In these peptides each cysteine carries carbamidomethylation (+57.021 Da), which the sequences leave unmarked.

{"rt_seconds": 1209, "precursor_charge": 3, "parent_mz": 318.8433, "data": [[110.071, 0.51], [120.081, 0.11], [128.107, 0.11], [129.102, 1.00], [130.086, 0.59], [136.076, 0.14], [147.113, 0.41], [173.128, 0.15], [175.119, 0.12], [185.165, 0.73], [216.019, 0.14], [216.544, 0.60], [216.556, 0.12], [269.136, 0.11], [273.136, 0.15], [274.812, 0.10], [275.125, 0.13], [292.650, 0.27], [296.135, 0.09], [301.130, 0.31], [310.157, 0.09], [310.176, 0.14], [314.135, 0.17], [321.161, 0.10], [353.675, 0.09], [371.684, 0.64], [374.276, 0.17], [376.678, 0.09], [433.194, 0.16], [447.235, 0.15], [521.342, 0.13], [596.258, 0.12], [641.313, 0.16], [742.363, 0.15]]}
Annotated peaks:
- imm. H, 110.071
- y1-H2O+, 129.102
- y1-NH3+, 130.086
- imm. Y, 136.076
- y1+, 147.113
- a2+, 185.165
- int. HY-CO, 273.136
- int. HH, 275.125
- y4++, 292.650
- int. TGH, 296.135
- int. HY, 301.130
- y2+, 310.176
- y5++, 321.161
- y6++, 371.684
- int. TGHH, 433.194
- y3+, 447.235
- y5+, 641.313
- y6+, 742.363
Possible identities:
* LVTGHHYK (0.99)
Modified residues: none | Calculated monoisotopic mass: 953.5083 Da | Mass error: -0.2 ppm | Share of listed intensity explained: 71% | Protein: Hydroxylamine reductase (hcp, B9LA15) | Residues: 289-296 | Precursor neutral mass: 953.508 Da

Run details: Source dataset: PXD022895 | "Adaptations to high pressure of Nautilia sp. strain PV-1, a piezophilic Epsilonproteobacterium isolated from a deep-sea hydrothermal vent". This one is from Nautilia sp. PV-1. Digestion of the proteins employed trypsin. Spectrometer: Q Exactive HF.